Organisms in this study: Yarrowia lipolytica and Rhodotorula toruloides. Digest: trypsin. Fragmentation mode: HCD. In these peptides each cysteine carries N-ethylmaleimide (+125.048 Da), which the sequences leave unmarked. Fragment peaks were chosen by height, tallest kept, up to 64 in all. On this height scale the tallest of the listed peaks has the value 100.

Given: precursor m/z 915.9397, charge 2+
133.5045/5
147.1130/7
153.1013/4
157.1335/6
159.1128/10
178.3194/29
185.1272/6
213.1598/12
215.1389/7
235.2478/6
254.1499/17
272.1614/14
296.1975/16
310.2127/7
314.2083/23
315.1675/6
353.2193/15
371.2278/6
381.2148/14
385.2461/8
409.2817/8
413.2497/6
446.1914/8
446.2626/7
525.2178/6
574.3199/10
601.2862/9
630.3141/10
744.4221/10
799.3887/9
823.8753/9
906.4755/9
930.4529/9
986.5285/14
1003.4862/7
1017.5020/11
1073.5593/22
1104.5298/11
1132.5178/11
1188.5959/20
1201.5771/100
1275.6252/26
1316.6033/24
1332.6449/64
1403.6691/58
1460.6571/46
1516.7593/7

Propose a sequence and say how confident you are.
LASVGSDPSSSSEFVSFK (very high, 99%)

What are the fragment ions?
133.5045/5 unassigned
147.1130/7 y1
153.1013/4 unassigned
157.1335/6 a2
159.1128/10 unassigned
178.3194/29 unassigned
185.1272/6 b2
213.1598/12 unassigned
215.1389/7 unassigned
235.2478/6 unassigned
254.1499/17 b3-H2O
272.1614/14 b3
296.1975/16 unassigned
310.2127/7 unassigned
314.2083/23 unassigned
315.1675/6 int ASVG
353.2193/15 b4-H2O
371.2278/6 b4
381.2148/14 y3
385.2461/8 unassigned
409.2817/8 unassigned
413.2497/6 unassigned
446.1914/8 int PSSSS
446.2626/7 unassigned
525.2178/6 unassigned
574.3199/10 unassigned
601.2862/9 y11²⁺
630.3141/10 b7
744.4221/10 unassigned
799.3887/9 unassigned
823.8753/9 y16²⁺
906.4755/9 unassigned
930.4529/9 y8
986.5285/14 unassigned
1003.4862/7 unassigned
1017.5020/11 y9
1073.5593/22 unassigned
1104.5298/11 y10
1132.5178/11 unassigned
1188.5959/20 unassigned
1201.5771/100 y11
1275.6252/26 unassigned
1316.6033/24 y12
1332.6449/64 unassigned
1403.6691/58 unassigned
1460.6571/46 y14
1516.7593/7 unassigned
Probably co-isolated: VLTIAGSDSGGGAGIQADLK (2+, m/z 915.48): b2 213.1598, b3 314.2083, y4 446.2626, y5 574.3199, y7 744.4221, y11 986.5285, y12 1073.5593, y13 1188.5959, y14 1275.6252, y15 1332.6449, y17 1516.7593